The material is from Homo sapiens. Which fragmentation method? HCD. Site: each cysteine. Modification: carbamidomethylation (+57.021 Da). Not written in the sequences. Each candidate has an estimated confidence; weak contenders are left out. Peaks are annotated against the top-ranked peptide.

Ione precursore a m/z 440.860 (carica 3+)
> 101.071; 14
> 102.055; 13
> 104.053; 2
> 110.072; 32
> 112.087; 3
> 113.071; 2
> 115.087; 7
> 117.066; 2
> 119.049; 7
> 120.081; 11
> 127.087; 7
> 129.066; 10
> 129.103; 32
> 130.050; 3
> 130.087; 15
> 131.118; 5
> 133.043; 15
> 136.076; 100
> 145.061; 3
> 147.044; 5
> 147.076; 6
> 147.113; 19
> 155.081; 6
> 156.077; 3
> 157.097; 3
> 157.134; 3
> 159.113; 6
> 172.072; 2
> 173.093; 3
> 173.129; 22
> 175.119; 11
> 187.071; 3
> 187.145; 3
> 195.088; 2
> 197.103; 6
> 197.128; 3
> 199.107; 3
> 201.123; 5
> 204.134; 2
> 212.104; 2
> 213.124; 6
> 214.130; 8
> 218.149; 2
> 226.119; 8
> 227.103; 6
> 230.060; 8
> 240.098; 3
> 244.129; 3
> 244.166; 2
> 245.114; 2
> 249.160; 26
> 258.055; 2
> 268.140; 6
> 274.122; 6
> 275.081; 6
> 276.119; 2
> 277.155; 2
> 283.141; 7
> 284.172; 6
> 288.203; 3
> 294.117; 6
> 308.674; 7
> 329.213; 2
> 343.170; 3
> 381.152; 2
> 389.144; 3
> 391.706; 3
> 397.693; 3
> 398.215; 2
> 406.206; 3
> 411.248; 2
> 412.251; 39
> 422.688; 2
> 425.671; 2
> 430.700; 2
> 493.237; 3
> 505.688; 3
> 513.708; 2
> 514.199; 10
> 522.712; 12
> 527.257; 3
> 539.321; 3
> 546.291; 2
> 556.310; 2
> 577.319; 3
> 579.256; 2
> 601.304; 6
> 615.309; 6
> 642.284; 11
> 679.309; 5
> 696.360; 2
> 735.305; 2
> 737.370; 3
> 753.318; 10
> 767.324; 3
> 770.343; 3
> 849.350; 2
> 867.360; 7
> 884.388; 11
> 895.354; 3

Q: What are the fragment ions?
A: 147.113 y1 +K, 284.172 y2 +H, 398.215 y3 +N, 527.257 y4 +E, 642.284 y5 +D, 770.343 y6 +Q, 884.388 y7 +N, 522.712 y8++ +C, 579.256 y9++ +L, 277.155 b2 +YL, 129.103 y1-H2O, 130.087 y1-NH3, 753.318 y6-NH3, 867.360 y7-NH3, 513.708 y8-H2O++, 514.199 y8-NH3++, 249.160 a2, 381.152 int(ENH), 101.071 imm(Q), 102.055 imm(E), 110.072 imm(H), 133.043 imm(C(cam)), 136.076 imm(Y)

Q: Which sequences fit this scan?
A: YLCNQDENHK
Confidence in the match: high

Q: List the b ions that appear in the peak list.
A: b2.